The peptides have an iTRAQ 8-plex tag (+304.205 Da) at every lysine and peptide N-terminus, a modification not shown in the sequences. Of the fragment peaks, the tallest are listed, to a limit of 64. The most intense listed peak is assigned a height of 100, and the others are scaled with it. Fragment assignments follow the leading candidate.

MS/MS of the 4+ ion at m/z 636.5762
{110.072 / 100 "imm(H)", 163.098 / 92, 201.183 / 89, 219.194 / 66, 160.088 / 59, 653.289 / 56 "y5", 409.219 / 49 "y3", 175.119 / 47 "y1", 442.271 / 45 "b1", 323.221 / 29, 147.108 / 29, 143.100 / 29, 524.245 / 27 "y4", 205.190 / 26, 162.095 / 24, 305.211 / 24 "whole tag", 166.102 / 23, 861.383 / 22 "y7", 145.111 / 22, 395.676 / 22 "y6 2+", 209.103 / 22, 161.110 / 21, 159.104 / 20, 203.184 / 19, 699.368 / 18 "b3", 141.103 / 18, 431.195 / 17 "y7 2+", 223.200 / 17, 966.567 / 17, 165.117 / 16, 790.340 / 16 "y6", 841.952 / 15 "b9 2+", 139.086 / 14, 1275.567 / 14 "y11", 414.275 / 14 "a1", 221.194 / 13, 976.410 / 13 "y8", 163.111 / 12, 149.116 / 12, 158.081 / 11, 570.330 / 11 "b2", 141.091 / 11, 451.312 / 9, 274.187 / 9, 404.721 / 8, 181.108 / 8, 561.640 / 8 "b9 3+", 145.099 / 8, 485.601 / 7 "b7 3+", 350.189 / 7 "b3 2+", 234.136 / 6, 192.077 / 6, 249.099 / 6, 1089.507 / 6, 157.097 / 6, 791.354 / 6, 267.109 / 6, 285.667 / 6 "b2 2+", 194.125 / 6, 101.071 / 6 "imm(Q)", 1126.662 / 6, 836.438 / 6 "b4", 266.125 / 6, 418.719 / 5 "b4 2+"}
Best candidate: HQEHKGEIDAHEDSFR
Confidence: almost certain, 99%
Competing matches: nothing close
Modifications: only the fixed ones; Elemental formula: C95[13C]14H167N33[15N]2O35; Calculated monoisotopic mass: 2542.2774 Da; Precursor mass error: -0.7 ppm; Share of listed intensity explained: 41%; Cleavages seen: 13 of 15; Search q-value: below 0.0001

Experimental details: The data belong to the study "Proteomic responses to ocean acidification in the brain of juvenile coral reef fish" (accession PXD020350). Sample origin: Acanthochromis polyacanthus. The sample: material: whole brain; time: juvenile, 5 weeks old; extract: protein, tryptic peptides, SCX fractionated; mixed channels: control and elevated CO2 (short-term, long-term, inter-generational) for sensitive and tolerant parental phenotypes. Protease used: trypsin. Recorded on Q Exactive HF.